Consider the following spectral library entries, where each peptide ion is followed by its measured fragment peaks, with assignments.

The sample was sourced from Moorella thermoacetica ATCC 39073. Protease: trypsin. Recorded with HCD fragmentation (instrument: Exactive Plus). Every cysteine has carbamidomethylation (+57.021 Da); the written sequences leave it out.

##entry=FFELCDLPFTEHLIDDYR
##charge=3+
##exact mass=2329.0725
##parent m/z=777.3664
No.            mass/charge    height         annotation
===========================================================
1              171.11         8
2              175.12         20             y1
3              185.16         6
4              186.12         20
5              197.13         8
6              199.18         7
7              201.12         10
8              215.14         9              internal-EL-CO
9              217.13         6
10             218.15         10
11             240.13         6
12             243.13         6              internal-EL
13             267.15         79             a2
14             272.17         7
15             276.06         23             internal-CD
16             277.12         13             internal-FE
17             295.14         37             b2
18             338.18         100            y2
19             389.14         24             internal-LCD
20             424.18         15             b3
21             453.20         19             y3
22             500.18         7
23             531.34         7
24             568.23         9              y4
25             681.31         14             y5
26             703.33         24             y11(2+)
27             713.41         8
28             714.38         10
29             725.35         7              internal-PFTEHL
30             759.88         7              y12(2+)
31             794.40         10             y6
32             817.39         7              y13(2+)
33             897.40         7              y14(2+)
34             931.46         19             y7
35             954.46         8
36             967.02         10
37             1060.49        7              y8
38             1068.49        14
39             1161.54        10             y9
40             1405.67        32             y11
ID confidence: 0.99

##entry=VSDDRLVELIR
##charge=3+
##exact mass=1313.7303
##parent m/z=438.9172
No.            mass/charge    height         annotation
===========================================================
1              102.06         5              immonium E
2              110.07         6
3              112.09         3              immonium R-NH3
4              120.08         14
5              129.10         14
6              130.09         5
7              136.08         26
8              141.10         8
9              143.12         4
10             147.11         5
11             155.08         3
12             158.09         5              y1-NH3
13             159.09         25
14             159.11         11             a2
15             173.09         6
16             175.12         32             y1
17             187.11         5              b2
18             201.09         3
19             271.18         3              y2-NH3
20             272.18         3
21             288.20         3              y2
22             303.18         7
23             401.29         9              y3
24             449.80         22             y7(2+)
25             507.31         69             y8(2+)
26             530.33         9              y4
27             556.31         5              y9-NH3(2+)
28             557.30         7
29             564.82         27             y9(2+)
30             578.23         8
31             599.33         5              y10-H2O(2+)
32             608.34         100            y10(2+)
33             613.33         4
34             629.40         6              y5
35             686.35         3              b6
36             697.36         3
37             742.48         7              y6
38             764.31         3
39             815.39         6
40             928.47         5
ID confidence: 0.99